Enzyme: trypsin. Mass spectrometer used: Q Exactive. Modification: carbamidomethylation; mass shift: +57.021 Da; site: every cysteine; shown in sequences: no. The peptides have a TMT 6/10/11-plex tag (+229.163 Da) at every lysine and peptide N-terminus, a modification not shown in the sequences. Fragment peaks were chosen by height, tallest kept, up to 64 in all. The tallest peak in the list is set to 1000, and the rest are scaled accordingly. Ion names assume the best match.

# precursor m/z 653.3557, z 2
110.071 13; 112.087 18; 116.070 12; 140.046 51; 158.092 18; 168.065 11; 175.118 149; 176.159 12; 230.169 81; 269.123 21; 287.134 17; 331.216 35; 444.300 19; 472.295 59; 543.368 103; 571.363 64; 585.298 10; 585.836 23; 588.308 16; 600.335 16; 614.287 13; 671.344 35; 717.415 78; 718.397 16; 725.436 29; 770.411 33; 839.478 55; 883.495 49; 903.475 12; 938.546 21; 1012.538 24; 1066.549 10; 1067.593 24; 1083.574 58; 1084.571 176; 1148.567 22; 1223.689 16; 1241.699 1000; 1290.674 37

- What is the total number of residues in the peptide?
  Residues: 9.

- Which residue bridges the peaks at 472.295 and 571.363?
  Taking the difference yields 99.068, in agreement with valine (V), residue mass 99.068.

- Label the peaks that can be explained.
  imm(R-17) at 112.087; y1-17 at 158.092; y1 at 175.118; tag ion at 230.169; y2-17 at 287.134; a1 at 331.216; a2 at 444.300; b2 at 472.295; a3 at 543.368; b3 at 571.363; y5 at 588.308; y6-64 at 671.344; b4 at 718.397; b5-64 at 725.436; y7-64 at 770.411; b6-64 at 839.478; y8-64 at 883.495; b6 at 903.475; b7-64 at 938.546; b8-64 at 1067.593

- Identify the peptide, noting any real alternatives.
  1. ELVM[Oxidation]ANVER - 99%

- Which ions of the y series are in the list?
  y1 and y5.

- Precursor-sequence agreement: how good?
  The calculated m/z equals 653.3553; accordingly, the error equals +0.6 ppm.